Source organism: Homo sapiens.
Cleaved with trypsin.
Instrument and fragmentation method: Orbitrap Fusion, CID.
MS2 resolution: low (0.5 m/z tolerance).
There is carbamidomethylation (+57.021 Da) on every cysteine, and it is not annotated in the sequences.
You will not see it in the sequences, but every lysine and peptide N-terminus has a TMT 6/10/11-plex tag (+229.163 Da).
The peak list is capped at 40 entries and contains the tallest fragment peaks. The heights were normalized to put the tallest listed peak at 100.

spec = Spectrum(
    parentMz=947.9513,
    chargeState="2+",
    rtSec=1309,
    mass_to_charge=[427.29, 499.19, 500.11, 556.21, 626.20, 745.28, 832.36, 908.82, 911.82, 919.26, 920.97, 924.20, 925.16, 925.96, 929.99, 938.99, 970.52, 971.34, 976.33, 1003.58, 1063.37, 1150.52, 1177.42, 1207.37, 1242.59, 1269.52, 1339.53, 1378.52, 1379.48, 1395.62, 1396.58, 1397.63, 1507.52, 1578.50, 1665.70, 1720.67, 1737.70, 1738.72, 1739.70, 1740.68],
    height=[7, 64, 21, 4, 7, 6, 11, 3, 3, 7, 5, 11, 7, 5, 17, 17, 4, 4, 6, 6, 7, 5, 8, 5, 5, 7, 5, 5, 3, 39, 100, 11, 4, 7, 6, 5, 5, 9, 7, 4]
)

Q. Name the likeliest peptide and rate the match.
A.
#1 SAGSWNSGSSGPGSTGNR [0.90]

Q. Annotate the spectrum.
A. 427.29 -> b3-18, 745.28 -> y8, 832.36 -> b6 or y9, 938.99 -> prec-18(2+), 1150.52 -> b10, 1177.42 -> y13, 1207.37 -> b11, 1507.52 -> y16, 1578.50 -> y17, 1720.67 -> b17

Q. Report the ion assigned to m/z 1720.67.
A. At m/z 1720.67 the ion is b17, which denotes the first 17 residues (SAGSWNSGSSGPGSTGN), charge 1+.